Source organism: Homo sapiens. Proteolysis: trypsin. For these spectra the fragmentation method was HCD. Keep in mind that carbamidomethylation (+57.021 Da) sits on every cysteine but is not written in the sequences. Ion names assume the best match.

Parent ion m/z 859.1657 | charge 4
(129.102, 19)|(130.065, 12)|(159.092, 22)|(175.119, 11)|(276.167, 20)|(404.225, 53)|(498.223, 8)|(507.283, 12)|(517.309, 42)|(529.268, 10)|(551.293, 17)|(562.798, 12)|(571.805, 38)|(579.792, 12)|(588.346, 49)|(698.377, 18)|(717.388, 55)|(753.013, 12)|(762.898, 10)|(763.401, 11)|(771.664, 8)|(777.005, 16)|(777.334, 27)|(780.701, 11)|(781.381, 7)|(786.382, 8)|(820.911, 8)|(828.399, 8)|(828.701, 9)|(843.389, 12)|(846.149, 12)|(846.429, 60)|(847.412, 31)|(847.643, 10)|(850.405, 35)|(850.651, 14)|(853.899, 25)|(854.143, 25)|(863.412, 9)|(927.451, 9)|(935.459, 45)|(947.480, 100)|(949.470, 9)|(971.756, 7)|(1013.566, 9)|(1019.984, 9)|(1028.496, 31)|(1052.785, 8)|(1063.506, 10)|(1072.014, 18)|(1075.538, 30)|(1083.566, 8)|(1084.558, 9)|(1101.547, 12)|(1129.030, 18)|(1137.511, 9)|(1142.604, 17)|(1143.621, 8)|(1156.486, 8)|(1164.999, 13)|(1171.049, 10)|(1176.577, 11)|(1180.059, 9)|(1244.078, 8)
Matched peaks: 175.12 y1 +R, 276.17 y2 +T, 404.23 y3 +Q, 517.31 y4 +I, 588.35 y5 +A, 717.39 y6 +E, 846.43 y7 +E, 947.48 y8 +T, 1075.54 y9 +Q, 1176.58 y10 +T, 763.40 b13++, 820.91 b14++ +D, 1180.06 b20++, 1244.08 b21++ +Q, 863.41 b22+++ +T, 529.27 y9-H2O++, 579.79 y10-H2O++, 1137.51 y20-NH3++, 1019.98 b17-H2O++, 1063.51 b18-H2O++, 1171.05 b20-H2O++, 498.22 int. PGVED, 159.09 W immonium
Sequences that fit:
1. (+42.01)-KKEIEESKEPGVEDTEWSNTQTEEAIQTR (fairly high, 90%)
Elemental formula: C144H229N39O58 | Precursor error: +4.9 ppm | Matched intensity: 47% | Organism: Homo sapiens | Neutral mass: 3432.634 Da | Stretches of unproven order: K1-E13, T15-N19